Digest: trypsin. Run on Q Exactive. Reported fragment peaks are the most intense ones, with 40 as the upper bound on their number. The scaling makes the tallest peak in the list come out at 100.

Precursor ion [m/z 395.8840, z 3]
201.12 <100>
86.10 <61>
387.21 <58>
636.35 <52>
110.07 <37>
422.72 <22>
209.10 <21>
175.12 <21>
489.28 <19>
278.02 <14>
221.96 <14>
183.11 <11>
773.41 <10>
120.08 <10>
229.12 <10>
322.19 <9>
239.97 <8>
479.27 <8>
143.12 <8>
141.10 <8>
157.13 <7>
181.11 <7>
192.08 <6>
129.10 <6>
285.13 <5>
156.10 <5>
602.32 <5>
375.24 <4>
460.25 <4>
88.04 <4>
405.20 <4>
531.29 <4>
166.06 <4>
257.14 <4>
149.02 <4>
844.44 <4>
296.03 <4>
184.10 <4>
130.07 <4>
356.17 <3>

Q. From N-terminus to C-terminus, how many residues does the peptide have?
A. Residue count: 10.

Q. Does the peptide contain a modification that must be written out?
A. The answer is no.

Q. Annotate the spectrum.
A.
ion	m/z
L/I immonium	86.10
a(1)	88.04
H immonium	110.07
F immonium	120.08
y(1)	175.12
internal-AH-CO	181.11
a(2)	201.12
internal-AH	209.10
b(2)	229.12
internal-HF-CO	257.14
internal-HF	285.13
internal-IAH	322.19
internal-AHF	356.17
y(3)	375.24
y(6)++	387.21
y(7)++	422.72
y(8)++	479.27
y(4)	489.28
y(5)	636.35
y(6)	773.41
y(7)	844.44

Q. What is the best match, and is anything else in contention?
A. DLIAHFNTVR
Estimated probability: 0.99